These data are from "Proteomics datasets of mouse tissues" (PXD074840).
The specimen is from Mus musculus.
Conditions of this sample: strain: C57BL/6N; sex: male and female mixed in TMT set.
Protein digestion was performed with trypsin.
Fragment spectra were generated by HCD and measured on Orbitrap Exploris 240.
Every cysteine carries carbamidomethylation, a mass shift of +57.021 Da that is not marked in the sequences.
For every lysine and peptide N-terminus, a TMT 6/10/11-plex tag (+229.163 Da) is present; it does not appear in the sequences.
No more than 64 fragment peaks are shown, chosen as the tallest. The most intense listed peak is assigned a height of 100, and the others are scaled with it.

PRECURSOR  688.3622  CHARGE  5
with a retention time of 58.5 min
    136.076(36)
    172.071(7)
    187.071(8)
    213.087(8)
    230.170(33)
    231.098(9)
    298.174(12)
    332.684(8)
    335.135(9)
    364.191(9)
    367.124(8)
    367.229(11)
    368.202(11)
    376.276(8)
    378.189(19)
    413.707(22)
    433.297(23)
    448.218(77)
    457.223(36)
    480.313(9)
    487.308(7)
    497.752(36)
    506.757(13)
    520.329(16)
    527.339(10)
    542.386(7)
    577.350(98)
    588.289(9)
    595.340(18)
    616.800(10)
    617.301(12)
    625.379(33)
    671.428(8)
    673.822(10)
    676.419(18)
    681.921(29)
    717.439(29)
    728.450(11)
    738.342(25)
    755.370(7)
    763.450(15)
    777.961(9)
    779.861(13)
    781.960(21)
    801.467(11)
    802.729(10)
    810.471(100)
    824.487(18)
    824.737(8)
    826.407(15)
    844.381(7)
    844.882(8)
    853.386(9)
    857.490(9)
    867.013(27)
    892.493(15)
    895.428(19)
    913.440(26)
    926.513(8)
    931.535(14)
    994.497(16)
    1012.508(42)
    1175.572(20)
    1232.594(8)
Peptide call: HIDCASVYGNETEIGEALKESVGSGK
Certainty: almost certain
Close rivals: none found
Theoretical neutral mass: 3436.7753 Da | Mass error: -0.2 ppm | Share of listed intensity explained: 90% | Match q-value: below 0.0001 | Neutral mass: 3436.775 Da | Residues whose order the peaks leave open: none
Matched peaks: 376.276 is y1 +K; 433.297 is y2 +G; 520.329 is y3 +S; 577.350 is y4 +G; 676.419 is y5 +V; 763.450 is y6 +S; 892.493 is y7 +E; 625.379 is y8 2+ +K; 681.921 is y9 2+ +L; 717.439 is y10 2+ +A; 781.960 is y11 2+ +E; 810.471 is y12 2+ +G; 867.013 is y13 2+ +I; 931.535 is y14 2+ +E; 367.229 is b1 +H; 480.313 is b2 +I; 595.340 is b3 +D; 298.174 is b3 2+; 755.370 is b4 +C; 378.189 is b4 2+; 826.407 is b5 +A; 413.707 is b5 2+; 913.440 is b6 +S; 457.223 is b6 2+; 1012.508 is b7 +V; 506.757 is b7 2+; 1175.572 is b8 +Y; 588.289 is b8 2+; 1232.594 is b9 +G; 616.800 is b9 2+; 673.822 is b10 2+ +N; 738.342 is b11 2+ +E; 853.386 is b13 2+ +TE; 801.467 is y12-H2O 2+; 895.428 is b6-H2O; 448.218 is b6-H2O 2+; 994.497 is b7-H2O; 497.752 is b7-H2O 2+; 779.861 is b12-H2O 2+; 844.381 is b13-H2O 2+; 844.882 is b13-NH3 2+; 172.071 is internal-GN; 187.071 is internal-GE; 213.087 is internal-ET-H2O; 231.098 is internal-ET; 335.135 is internal-YGN; 487.308 is internal-KE; 542.386 is internal-ALK; 671.428 is internal-EALK; 136.076 is Imm-Y; 230.170 is tag ion; 617.301 is b9 2+ 13C